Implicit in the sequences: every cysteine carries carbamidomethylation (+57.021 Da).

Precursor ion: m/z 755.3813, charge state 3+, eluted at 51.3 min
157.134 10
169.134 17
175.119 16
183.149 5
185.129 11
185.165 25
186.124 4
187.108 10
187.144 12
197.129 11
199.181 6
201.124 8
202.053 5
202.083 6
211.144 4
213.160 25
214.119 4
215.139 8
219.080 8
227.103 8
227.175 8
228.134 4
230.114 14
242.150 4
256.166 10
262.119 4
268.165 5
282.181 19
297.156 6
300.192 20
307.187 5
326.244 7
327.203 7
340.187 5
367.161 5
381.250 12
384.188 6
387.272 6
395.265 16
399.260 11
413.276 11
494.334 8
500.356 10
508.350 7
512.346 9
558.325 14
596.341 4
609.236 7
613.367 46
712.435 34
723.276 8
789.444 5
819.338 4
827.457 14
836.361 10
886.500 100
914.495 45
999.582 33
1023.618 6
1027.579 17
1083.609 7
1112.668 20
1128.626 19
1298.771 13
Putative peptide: AM(ox)ENFNISNVTISDVPELVR
Certainty: 0.99
Not ruled out: none
Calculated monoisotopic mass: 2263.1154 Da
Precursor error: +2.9 ppm
Explained intensity: 30%
Bonds covered: 12 of 19
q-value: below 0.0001
Measured neutral mass: 2263.122 Da
Residues whose order the peaks leave open: A1-M2, E3-F5, S8-V10, P16-E17, L18-V19
Ions assigned:
mz,ion
175.119,y1
387.272,y3
613.367,y5
307.187,y5++
712.435,y6
827.457,y7
914.495,y8
1027.579,y9
1128.626,y10
219.080,b2
609.236,b5
723.276,b6
836.361,b7
596.341,y5-NH3
819.338,b7-NH3
340.187,int(PEL)

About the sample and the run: The sample was taken from Aliivibrio salmonicida LFI1238. Conditions of this sample: strain: LFI1238; medium: minimal medium with 1% beta-chitin as sole carbon source; time: mid-exponential phase. For digestion, trypsin was used. Mass spectrometer: Q Exactive. Fragmentation method: HCD.